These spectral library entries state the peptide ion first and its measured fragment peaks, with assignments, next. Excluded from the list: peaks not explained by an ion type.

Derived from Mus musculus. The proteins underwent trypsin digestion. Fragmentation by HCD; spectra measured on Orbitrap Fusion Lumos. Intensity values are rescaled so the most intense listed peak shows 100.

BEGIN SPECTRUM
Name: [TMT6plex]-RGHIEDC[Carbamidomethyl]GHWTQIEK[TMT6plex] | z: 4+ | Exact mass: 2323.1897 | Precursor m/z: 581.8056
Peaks
- 159.092 (100) W immonium;
- 230.114 (7) TQ internal;
- 230.170 (44) intact tag;
- 376.276 (75) y1;
- 411.743 (7) b5++;
- 431.211 (10) b9+++;
- 431.545 (12) b9+++ iso1;
- 469.256 (45) b6++;
- 487.308 (16) y2-H2O;
- 505.318 (91) y2;
- 549.272 (13) b7++;
- 549.773 (13) b7++ iso1;
- 563.325 (13) b3-NH3;
- 577.782 (43) b8++;
- 618.402 (64) y3;
- 646.312 (37) b9++;
- 646.813 (53) b9++ iso1;
- 728.450 (8) y4-H2O;
- 729.435 (23) y4-NH3;
- 746.460 (30) y4;
- 781.370 (7) b11-NH3++;
- 847.507 (39) y5;
- 937.503 (15) b6;
- 1126.560 (7) a8;
- 1127.563 (9) a8 iso1;
- 1154.554 (17) b8;
- 1155.557 (23) b8 iso1
END SPECTRUM
How sure: 99%

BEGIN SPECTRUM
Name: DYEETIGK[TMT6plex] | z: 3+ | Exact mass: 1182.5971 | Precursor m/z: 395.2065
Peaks
- 136.076 (20) Y immonium;
- 188.641 (1) y1++;
- 213.087 (7) ET-H2O internal;
- 230.170 (12) intact tag;
- 231.097 (7) ET internal;
- 241.082 (10) EE-H2O internal;
- 251.102 (71) a2;
- 259.092 (7) EE internal;
- 261.087 (3) b2-H2O;
- 265.118 (4) YE-CO internal;
- 279.098 (15) b2;
- 293.113 (4) YE internal;
- 342.129 (5) EET-H2O internal;
- 360.140 (2) EET internal;
- 376.276 (20) y1;
- 390.129 (1) b3-H2O;
- 408.140 (5) b3;
- 433.297 (100) y2;
- 546.381 (4) y3;
- 647.428 (1) y4
END SPECTRUM
How sure: 99%

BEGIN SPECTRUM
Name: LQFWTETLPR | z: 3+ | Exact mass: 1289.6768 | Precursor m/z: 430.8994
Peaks
- 120.081 (33) F immonium;
- 158.092 (14) y1-NH3;
- 159.092 (38) W immonium;
- 175.119 (56) y1;
- 187.144 (27) TL-CO internal;
- 197.129 (5) TL-H2O internal;
- 203.103 (6) TE-CO internal;
- 213.087 (8) TE-H2O internal;
- 215.139 (6) TL internal;
- 225.123 (20) b2-NH3;
- 231.098 (8) TE internal;
- 242.150 (73) b2;
- 248.139 (11) QF-CO internal;
- 254.161 (6) y2-H2O;
- 255.145 (84) y2-NH3;
- 272.172 (99) y2;
- 276.134 (6) QF internal;
- 288.134 (12) WT internal;
- 306.160 (13) FW-CO internal;
- 334.155 (9) FW internal;
- 368.229 (5) y3-NH3;
- 385.256 (26) y3;
- 389.219 (14) b3;
- 468.293 (5) y4-H2O;
- 486.304 (100) y4;
- 597.336 (27) y5-H2O;
- 615.346 (29) y5;
- 698.383 (19) y6-H2O;
- 716.393 (9) y6;
- 884.462 (9) y7-H2O;
- 902.473 (6) y7
END SPECTRUM
How sure: 99%

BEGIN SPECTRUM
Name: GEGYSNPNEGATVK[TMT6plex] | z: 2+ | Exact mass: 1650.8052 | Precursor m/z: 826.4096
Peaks
- 136.075 (23) Y immonium;
- 184.108 (3) NP-CO internal;
- 187.071 (8) b2;
- 193.097 (11) GY-CO internal;
- 202.082 (3) SN internal;
- 212.103 (20) NP internal;
- 221.092 (4) GY internal;
- 230.170 (22) intact tag;
- 244.092 (15) b3;
- 290.114 (3) GYS-H2O internal;
- 308.123 (3) GYS internal;
- 341.145 (14) PNE internal;
- 376.275 (58) y1;
- 455.188 (4) NPNE internal;
- 469.203 (5) PNEGA internal;
- 475.344 (34) y2;
- 476.178 (3) b5-H2O;
- 494.189 (3) b5;
- 513.790 (4) y8-H2O++;
- 522.798 (8) y8++;
- 576.392 (48) y3;
- 647.428 (24) y4;
- 686.440 (5) y5-H2O;
- 704.450 (76) y5;
- 815.482 (13) y6-H2O;
- 833.492 (36) y6;
- 930.508 (5) y7-NH3;
- 947.535 (28) y7;
- 1026.577 (8) y8-H2O;
- 1027.562 (8) y8-NH3;
- 1044.588 (100) y8;
- 1158.631 (8) y9;
- 1245.661 (11) y10
END SPECTRUM
How sure: 99%